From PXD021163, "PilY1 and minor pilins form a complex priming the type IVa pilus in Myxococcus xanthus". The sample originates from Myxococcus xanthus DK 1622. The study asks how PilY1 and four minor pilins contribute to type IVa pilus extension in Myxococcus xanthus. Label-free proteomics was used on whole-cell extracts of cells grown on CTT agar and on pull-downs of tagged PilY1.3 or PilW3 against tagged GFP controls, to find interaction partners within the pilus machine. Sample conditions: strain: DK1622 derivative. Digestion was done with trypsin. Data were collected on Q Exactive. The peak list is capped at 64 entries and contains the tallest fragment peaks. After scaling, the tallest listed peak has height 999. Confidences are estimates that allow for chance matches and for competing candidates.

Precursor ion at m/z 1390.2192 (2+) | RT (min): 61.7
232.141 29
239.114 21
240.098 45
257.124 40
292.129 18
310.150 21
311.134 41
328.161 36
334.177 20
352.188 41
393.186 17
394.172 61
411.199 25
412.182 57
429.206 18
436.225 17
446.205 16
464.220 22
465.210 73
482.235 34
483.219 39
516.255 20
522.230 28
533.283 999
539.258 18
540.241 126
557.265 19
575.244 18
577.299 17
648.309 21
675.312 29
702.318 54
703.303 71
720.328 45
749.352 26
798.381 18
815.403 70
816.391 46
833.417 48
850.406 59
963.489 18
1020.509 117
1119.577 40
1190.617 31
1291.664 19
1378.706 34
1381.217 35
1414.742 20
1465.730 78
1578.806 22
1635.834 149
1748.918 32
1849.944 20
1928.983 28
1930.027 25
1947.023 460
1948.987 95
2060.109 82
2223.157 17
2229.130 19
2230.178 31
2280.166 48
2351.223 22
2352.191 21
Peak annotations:
232.141 y2+ +GR
436.225 y4+ +GF
533.283 y5+ +P
648.309 y6+ +D
749.352 y7+ +T
850.406 y8+ +T
963.489 y9+ +L
1020.509 y10+ +G
1119.577 y11+ +V
1190.617 y12+ +A
1291.664 y13+ +T
1378.706 y14+ +S
1465.730 y15+ +S
1578.806 y16+ +L
1635.834 y17+ +G
1748.918 y18+ +L
1849.944 y19+ +T
1947.023 y20+ +P
2060.109 y21+ +L
2223.157 y22+ +Y
2280.166 y23+ +G
2351.223 y24+ +A
257.124 b2+ +QQ
328.161 b3+ +A
429.206 b4+ +T
557.265 b6+ +AG
720.328 b7+ +Y
833.417 b8+ +L
1930.027 b20+
516.255 y5-NH3+
1928.983 y20-H2O+
239.114 b2-H2O+
240.098 b2-NH3+
310.150 b3-H2O+
311.134 b3-NH3+
411.199 b4-H2O+
412.182 b4-NH3+
482.235 b5-H2O+
483.219 b5-NH3+
539.258 b6-H2O+
540.241 b6-NH3+
702.318 b7-H2O+
703.303 b7-NH3+
815.403 b8-H2O+
816.391 b8-NH3+
2229.130 b23-H2O+
1381.217 p-H2O++
292.129 int AGY
334.177 int GYL
Peptide: QQATAGYLPTLGLSSTAVGLTTDPGFGR
Reliability: 99%
Formula: C122H195N33O41 | Monoisotopic mass: 2778.4188 Da | Error: +1.8 ppm | Intensity explained: 87% | Cleavages seen: 24 of 27 | From protein: Efflux transporter, HAE1 family, outer membrane efflux protein (MXAN_5030, Q1D2D8) | Position in protein: 304-331 | Protein's organism: Myxococcus xanthus | Order not fixed by the main ion series: G25-F26, G27-R28